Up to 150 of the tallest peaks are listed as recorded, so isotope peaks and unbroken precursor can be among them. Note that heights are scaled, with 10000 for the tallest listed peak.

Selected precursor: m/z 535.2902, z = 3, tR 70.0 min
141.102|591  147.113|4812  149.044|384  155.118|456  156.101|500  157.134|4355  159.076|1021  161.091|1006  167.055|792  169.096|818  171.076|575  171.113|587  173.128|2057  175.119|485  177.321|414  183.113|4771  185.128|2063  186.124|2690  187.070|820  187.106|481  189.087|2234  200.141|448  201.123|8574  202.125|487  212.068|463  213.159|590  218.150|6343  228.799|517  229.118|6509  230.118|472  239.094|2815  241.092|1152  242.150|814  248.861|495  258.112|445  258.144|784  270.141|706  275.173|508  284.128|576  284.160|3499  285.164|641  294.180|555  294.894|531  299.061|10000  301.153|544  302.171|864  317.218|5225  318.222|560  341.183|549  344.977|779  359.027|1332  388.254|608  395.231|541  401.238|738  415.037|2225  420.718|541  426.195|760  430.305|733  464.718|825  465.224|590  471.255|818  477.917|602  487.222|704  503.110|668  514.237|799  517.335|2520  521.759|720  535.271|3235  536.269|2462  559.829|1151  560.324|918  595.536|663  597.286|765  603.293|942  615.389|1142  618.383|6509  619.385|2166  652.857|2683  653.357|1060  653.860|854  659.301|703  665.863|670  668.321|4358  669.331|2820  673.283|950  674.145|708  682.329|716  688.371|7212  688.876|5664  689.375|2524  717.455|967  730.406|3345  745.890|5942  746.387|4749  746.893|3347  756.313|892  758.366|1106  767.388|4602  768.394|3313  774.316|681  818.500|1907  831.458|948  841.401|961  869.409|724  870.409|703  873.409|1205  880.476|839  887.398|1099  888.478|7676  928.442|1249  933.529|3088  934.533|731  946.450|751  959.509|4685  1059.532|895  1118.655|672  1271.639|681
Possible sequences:
- LDAGEK(cam)DTVTSIVAK (prob. 0.90)
Mods: carbamidomethylation on K6
Calculated mass: 1602.8465 Da
Share of listed intensity explained: 45%
Cleavages seen: 13 of 14
Protein: Porin (B9G79_16030, A0A1Z3NC01)
Species: Bdellovibrio bacteriovorus
What each peak is:
* 147.113 = y1
* 200.141 = y2-H2O
* 201.123 = a2
* 202.125 = a2 isotope
* 218.150 = y2
* 229.118 = b2
* 284.160 = internal-TVT-H2O
* 285.164 = internal-TVT-H2O isotope
* 302.171 = internal-TVT
* 317.218 = y3
* 318.222 = y3 isotope
* 401.238 = y8-NH3++
* 430.305 = y4
* 517.335 = y5
* 559.829 = y10++
* 618.383 = y6
* 619.385 = y6 isotope
* 652.857 = y12++
* 653.357 = y12++ isotope
* 653.860 = y12++ 2nd isotope
* 688.371 = y13++
* 688.876 = y13++ isotope
* 689.375 = y13++ 2nd isotope
* 717.455 = y7
* 745.890 = y14++
* 746.387 = y14++ isotope
* 746.893 = y14++ 2nd isotope
* 818.500 = y8
* 869.409 = b8-H2O
* 870.409 = b8-H2O isotope
* 887.398 = b8
* 933.529 = y9
* 934.533 = y9 isotope
* 1118.655 = y10

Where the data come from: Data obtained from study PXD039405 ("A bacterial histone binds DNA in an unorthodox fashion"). Recorded for this sample: organism: Bdellovibrio bacteriovorus; material: cells; extract: whole cell extract; method: Q Exactive, HCD, 120 min gradient. Proteolysis: trypsin. Fragment ions were generated by HCD.